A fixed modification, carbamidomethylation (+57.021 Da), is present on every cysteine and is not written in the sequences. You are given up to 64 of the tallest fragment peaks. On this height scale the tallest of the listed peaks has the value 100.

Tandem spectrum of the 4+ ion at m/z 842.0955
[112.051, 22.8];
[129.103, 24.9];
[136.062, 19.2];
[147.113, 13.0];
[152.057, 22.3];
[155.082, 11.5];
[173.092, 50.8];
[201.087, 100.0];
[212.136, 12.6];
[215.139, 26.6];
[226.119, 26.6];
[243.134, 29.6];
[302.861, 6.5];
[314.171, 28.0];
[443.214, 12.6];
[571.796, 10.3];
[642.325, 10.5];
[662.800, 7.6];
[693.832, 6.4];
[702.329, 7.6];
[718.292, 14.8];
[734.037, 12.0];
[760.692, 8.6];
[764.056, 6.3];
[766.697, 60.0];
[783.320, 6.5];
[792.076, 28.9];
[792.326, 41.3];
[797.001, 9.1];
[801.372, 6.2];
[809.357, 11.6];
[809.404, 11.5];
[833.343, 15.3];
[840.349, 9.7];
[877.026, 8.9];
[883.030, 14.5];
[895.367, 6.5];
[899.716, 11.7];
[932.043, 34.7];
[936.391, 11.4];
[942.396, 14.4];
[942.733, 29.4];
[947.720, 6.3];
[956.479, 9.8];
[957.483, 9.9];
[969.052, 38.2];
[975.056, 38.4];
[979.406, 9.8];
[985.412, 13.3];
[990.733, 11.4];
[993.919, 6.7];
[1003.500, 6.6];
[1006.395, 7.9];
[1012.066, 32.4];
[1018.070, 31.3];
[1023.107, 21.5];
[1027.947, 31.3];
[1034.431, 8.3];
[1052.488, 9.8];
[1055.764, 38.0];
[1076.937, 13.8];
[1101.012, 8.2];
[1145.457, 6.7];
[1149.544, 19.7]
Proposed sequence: AELEEM[Oxidation]EEVHPS[Phospho]DEEEEDATKAEGFYQK
Confidence: 90%
Could also be: n/a
Explained intensity: 52% | Bond coverage: 12 of 27 | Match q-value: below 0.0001 | Source protein: Microtubule-associated protein 1A (MAP1A, P78559) | Precursor neutral mass: 3364.353 Da | Residues whose order the peaks leave open: A1-E2, P11-E16, E17-D18, A19-E23, G24-Q27
Assigned peaks: 201.087 = b2 | 173.092 = a2 | 792.326 = y26^4 M+1 | 975.056 = y24^3 | 1055.764 = y26^3 | 932.043 = y23^3 | 1018.070 = y25^3 | 1027.947 = y18-H3PO4^2 | 243.134 = int(EL) | 792.076 = y26^4 | 314.171 = b3 | 215.139 = int(EL-CO) | 129.103 = y1-H2O | 718.292 = y18^3 | 883.030 = y22^3 | 1076.937 = y18^2 | 147.113 = y1 | 443.214 = b4 | 936.391 = y16-NH3^2 | 642.325 = y5 | 571.796 = y10^2 | 797.001 = y20^3 | 1145.457 = y19^2 | 693.832 = y12^2

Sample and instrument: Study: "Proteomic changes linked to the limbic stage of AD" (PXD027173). Origin (species): Homo sapiens. Recorded for this sample: material: brain tissue, entorhinal cortex; clinical group: Alzheimer's disease (Braak stage III-IV); extract: Fe(III)-IMAC phosphopeptide enrichment. Proteins were proteolysed with trypsin. How were the spectra acquired? On Q Exactive HF, using HCD.